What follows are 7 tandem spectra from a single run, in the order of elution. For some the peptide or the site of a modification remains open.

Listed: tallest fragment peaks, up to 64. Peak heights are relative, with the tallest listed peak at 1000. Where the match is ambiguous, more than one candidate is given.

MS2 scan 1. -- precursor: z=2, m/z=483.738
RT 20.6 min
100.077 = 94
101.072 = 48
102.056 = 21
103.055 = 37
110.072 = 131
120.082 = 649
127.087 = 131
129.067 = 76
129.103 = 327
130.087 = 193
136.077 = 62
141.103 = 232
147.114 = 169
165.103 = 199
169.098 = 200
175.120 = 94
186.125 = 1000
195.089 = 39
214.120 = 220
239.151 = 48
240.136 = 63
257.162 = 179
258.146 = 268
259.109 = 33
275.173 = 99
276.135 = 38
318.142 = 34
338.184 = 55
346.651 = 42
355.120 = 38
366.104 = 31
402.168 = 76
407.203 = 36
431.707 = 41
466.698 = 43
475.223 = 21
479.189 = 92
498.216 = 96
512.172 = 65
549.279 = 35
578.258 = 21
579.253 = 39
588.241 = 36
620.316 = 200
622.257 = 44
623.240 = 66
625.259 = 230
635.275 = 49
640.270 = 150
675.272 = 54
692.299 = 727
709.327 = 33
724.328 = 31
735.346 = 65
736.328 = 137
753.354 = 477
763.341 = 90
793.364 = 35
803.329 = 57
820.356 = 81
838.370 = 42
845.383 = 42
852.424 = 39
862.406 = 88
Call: NVLNNDQK and a sodium ion in place of a proton (+21.982 Da), position not fixed by the fragments - strong, 90%
Interpreted peaks:
100.077 = 94 ?
101.072 = 48 Q immonium
102.056 = 21 ?
103.055 = 37 ?
110.072 = 131 ?
120.082 = 649 ?
127.087 = 131 ?
129.067 = 76 ?
129.103 = 327 y1-H2O
130.087 = 193 y1-NH3
136.077 = 62 ?
141.103 = 232 ?
147.114 = 169 y1
165.103 = 199 ?
169.098 = 200 ?
175.120 = 94 ?
186.125 = 1000 a2
195.089 = 39 ?
214.120 = 220 b2
239.151 = 48 ?
240.136 = 63 ?
257.162 = 179 y2-H2O
258.146 = 268 y2-NH3
259.109 = 33 ?
275.173 = 99 y2
276.135 = 38 ?
318.142 = 34 ?
338.184 = 55 ?
346.651 = 42 ?
355.120 = 38 ?
366.104 = 31 int(NND(na))
402.168 = 76 ?
407.203 = 36 ?
431.707 = 41 ?
466.698 = 43 ?
475.223 = 21 parent-NH3^2
479.189 = 92 int(LNND(na))
498.216 = 96 ?
512.172 = 65 ?
549.279 = 35 ?
578.258 = 21 ?
579.253 = 39 ?
588.241 = 36 ?
620.316 = 200 ?
622.257 = 44 y5-H2O
623.240 = 66 y5-NH3
625.259 = 230 ?
635.275 = 49 ?
640.270 = 150 y5
675.272 = 54 b6-NH3
692.299 = 727 b6
709.327 = 33 ?
724.328 = 31 ?
735.346 = 65 y6-H2O
736.328 = 137 y6-NH3
753.354 = 477 y6
763.341 = 90 ?
793.364 = 35 ?
803.329 = 57 b7-NH3
820.356 = 81 b7
838.370 = 42 ?
845.383 = 42 ?
852.424 = 39 y7
862.406 = 88 ?

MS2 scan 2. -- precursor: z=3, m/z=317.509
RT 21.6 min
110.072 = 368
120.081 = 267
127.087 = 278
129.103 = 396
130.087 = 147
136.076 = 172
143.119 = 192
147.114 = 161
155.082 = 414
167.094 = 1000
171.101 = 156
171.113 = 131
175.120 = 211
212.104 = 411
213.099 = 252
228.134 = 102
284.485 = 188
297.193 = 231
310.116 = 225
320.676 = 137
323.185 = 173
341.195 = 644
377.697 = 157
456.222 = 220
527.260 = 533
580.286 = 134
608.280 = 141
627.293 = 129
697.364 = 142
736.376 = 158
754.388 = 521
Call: VPGGLADH(cam)K - strong, 90%
Interpreted peaks:
110.072 = 368 H immonium
120.081 = 267 ?
127.087 = 278 ?
129.103 = 396 y1-H2O
130.087 = 147 y1-NH3
136.076 = 172 ?
143.119 = 192 ?
147.114 = 161 y1
155.082 = 414 ?
167.094 = 1000 ?
171.101 = 156 y2^2
171.113 = 131 ?
175.120 = 211 ?
212.104 = 411 int(PGG)
213.099 = 252 ?
228.134 = 102 int(GGL)
284.485 = 188 y8^3
297.193 = 231 ?
310.116 = 225 ?
320.676 = 137 y5^2
323.185 = 173 y2-H2O
341.195 = 644 y2
377.697 = 157 y7^2
456.222 = 220 y3
527.260 = 533 y4
580.286 = 134 ?
608.280 = 141 ?
627.293 = 129 ?
697.364 = 142 y6
736.376 = 158 y7-H2O
754.388 = 521 y7

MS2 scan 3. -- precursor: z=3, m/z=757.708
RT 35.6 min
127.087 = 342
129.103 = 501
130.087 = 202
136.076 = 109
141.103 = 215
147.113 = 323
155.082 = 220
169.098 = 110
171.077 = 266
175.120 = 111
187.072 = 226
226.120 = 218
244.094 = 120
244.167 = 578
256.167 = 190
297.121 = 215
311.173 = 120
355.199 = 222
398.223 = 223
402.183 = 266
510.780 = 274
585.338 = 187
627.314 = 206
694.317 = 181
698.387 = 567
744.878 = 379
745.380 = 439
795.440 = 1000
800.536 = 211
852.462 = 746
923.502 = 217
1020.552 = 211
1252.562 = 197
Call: GEGGAP(ox)GIAGPP(ox)GGSGPAGPP(ox)GPQGVK - very weak, 35%
Interpreted peaks:
127.087 = 342 int(GP-CO)
129.103 = 501 y1-H2O
130.087 = 202 y1-NH3
136.076 = 109 ?
141.103 = 215 int(PA-CO)
147.113 = 323 y1
155.082 = 220 int(GP)
169.098 = 110 int(PA)
171.077 = 266 int(P(ox)G)
175.120 = 111 ?
187.072 = 226 b2
226.120 = 218 int(PQ)
244.094 = 120 b3
244.167 = 578 ?
256.167 = 190 ?
297.121 = 215 ?
311.173 = 120 ?
355.199 = 222 int(AP(ox)GI)
398.223 = 223 y8^2
402.183 = 266 ?
510.780 = 274 y11^2
585.338 = 187 y6
627.314 = 206 ?
694.317 = 181 ?
698.387 = 567 y7
744.878 = 379 y17^2
745.380 = 439 y17^2+i
795.440 = 1000 y8
800.536 = 211 ?
852.462 = 746 y9
923.502 = 217 y10
1020.552 = 211 y11
1252.562 = 197 ?

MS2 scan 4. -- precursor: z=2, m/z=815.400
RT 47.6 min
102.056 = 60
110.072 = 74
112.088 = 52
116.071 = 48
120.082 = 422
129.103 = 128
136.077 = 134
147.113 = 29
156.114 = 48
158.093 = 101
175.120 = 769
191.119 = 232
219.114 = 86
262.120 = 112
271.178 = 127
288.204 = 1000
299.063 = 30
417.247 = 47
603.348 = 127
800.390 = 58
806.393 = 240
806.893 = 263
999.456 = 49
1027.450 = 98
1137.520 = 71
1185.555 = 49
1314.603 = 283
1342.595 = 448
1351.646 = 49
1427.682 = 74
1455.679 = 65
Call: AFSGLSQNAESVELR plus a sodium ion in place of a proton (+21.982 Da), site not determined - weak, 40%
Interpreted peaks:
102.056 = 60 E immonium
110.072 = 74 ?
112.088 = 52 R-NH3 immonium
116.071 = 48 ?
120.082 = 422 F immonium
129.103 = 128 ?
136.077 = 134 ?
147.113 = 29 ?
156.114 = 48 ?
158.093 = 101 y1-NH3
175.120 = 769 y1
191.119 = 232 a2
219.114 = 86 b2
262.120 = 112 ?
271.178 = 127 y2-NH3
288.204 = 1000 y2
299.063 = 30 ?
417.247 = 47 y3
603.348 = 127 y5
800.390 = 58 ?
806.393 = 240 parent-H2O^2
806.893 = 263 parent-NH3^2
999.456 = 49 a10
1027.450 = 98 b10
1137.520 = 71 y10-NH3
1185.555 = 49 ?
1314.603 = 283 a13
1342.595 = 448 b13
1351.646 = 49 ?
1427.682 = 74 a14
1455.679 = 65 b14

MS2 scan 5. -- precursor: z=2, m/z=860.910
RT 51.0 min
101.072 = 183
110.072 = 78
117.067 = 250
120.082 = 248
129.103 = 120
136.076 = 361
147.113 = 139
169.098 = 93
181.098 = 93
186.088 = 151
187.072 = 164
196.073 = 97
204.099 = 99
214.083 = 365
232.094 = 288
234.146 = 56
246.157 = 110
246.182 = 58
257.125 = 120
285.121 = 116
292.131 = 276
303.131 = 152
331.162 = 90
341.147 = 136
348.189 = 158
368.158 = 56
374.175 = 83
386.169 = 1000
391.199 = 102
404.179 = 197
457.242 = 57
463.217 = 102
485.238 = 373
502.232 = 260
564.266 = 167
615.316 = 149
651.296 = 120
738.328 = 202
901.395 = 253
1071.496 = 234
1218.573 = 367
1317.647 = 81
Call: (cam)-SSATVFGLYSSTDNSK - moderate, 75%
Interpreted peaks:
101.072 = 183 ?
110.072 = 78 ?
117.067 = 250 a1
120.082 = 248 F immonium
129.103 = 120 y1-H2O
136.076 = 361 Y immonium
147.113 = 139 y1
169.098 = 93 ?
181.098 = 93 ?
186.088 = 151 ?
187.072 = 164 ?
196.073 = 97 ?
204.099 = 99 a2
214.083 = 365 b2-H2O
232.094 = 288 b2
234.146 = 56 y2
246.157 = 110 ?
246.182 = 58 ?
257.125 = 120 ?
285.121 = 116 b3-H2O
292.131 = 276 ?
303.131 = 152 b3
331.162 = 90 y3-NH3
341.147 = 136 ?
348.189 = 158 y3
368.158 = 56 ?
374.175 = 83 ?
386.169 = 1000 b4-H2O
391.199 = 102 ?
404.179 = 197 b4
457.242 = 57 ?
463.217 = 102 y4
485.238 = 373 b5-H2O
502.232 = 260 ?
564.266 = 167 y5
615.316 = 149 ?
651.296 = 120 y6
738.328 = 202 y7
901.395 = 253 y8
1071.496 = 234 y10
1218.573 = 367 y11
1317.647 = 81 y12

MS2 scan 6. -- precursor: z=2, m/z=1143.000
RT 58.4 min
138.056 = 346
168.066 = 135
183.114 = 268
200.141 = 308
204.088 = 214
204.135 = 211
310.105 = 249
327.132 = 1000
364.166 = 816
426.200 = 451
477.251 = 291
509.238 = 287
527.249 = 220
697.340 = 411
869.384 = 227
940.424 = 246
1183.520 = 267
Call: (+26)-QGDVTC(cam)VC(cam)GVGWAGDGYIC(cam)GK - strong, 90%
Interpreted peaks:
138.056 = 346 ?
168.066 = 135 ?
183.114 = 268 ?
200.141 = 308 ?
204.088 = 214 ?
204.135 = 211 y2
310.105 = 249 b3-NH3
327.132 = 1000 b3
364.166 = 816 y3
426.200 = 451 b4
477.251 = 291 y4
509.238 = 287 b5-H2O
527.249 = 220 b5
697.340 = 411 y6
869.384 = 227 y8
940.424 = 246 y9
1183.520 = 267 y11

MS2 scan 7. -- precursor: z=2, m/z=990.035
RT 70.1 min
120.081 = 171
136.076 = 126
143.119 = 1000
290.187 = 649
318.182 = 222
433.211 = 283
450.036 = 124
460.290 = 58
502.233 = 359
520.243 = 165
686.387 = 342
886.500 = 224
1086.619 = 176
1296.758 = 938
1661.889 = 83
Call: (cam)-LFDSYPITVTVPEVVSR - moderate, 75%
Interpreted peaks:
120.081 = 171 F immonium
136.076 = 126 Y immonium
143.119 = 1000 a1
290.187 = 649 a2
318.182 = 222 b2
433.211 = 283 b3
450.036 = 124 ?
460.290 = 58 y4
502.233 = 359 b4-H2O
520.243 = 165 b4
686.387 = 342 y6
886.500 = 224 y8
1086.619 = 176 y10
1296.758 = 938 y12
1661.889 = 83 y15

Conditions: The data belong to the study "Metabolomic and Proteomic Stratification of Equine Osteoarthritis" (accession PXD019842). Sample source (organism): Equus caballus. Sample details: material: synovial fluid; extract: ProteoMiner depleted. For digestion, trypsin was used. Which instrument? Q Exactive.